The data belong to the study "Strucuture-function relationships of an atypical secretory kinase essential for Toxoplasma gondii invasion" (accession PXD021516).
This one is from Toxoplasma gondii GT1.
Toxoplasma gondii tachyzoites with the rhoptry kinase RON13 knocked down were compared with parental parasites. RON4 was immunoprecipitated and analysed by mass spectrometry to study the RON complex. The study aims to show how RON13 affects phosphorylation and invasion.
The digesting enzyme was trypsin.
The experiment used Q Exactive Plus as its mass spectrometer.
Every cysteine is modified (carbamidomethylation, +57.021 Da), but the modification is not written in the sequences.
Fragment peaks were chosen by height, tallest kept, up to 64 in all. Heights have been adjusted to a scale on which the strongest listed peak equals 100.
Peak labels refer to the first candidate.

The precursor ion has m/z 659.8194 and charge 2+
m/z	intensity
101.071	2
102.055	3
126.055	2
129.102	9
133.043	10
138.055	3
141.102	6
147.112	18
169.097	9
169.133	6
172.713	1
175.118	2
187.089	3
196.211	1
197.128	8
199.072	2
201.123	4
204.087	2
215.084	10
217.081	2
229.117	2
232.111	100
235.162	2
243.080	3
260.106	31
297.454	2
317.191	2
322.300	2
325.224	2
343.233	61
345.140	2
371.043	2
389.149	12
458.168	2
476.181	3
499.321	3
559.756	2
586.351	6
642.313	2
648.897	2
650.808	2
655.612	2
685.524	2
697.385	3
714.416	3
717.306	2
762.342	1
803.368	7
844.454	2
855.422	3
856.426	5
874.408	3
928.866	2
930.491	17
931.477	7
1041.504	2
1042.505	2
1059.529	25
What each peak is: {"101.071": "imm Q", "102.055": "imm E", "129.102": "y1-H2O", "133.043": "a1", "147.112": "y1", "169.133": "int. VP-CO", "197.128": "int. VP", "199.072": "int. ES-H2O", "201.123": "int. VE-CO", "217.081": "int. ES", "229.117": "int. VE", "232.111": "a2", "260.106": "b2", "325.224": "y3-H2O", "343.233": "y3", "345.140": "int. SEQ", "389.149": "b3", "458.168": "b4-H2O", "476.181": "b4", "499.321": "y5", "586.351": "y6", "650.808": "prec-H2O++", "697.385": "y7-NH3", "714.416": "y7", "930.491": "y9", "1042.505": "y10-NH3", "1059.529": "y10"}
Putative peptide: CVESEQSGVPVK
Probability correct: 99%
Modified residues: only the fixed ones; Molecular formula: C54H91N15O21S; Error: +0.6 ppm; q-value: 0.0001; Neutral mass: 1317.624 Da; Residues whose order the peaks leave open: C1-V2, G8-V9, P10-V11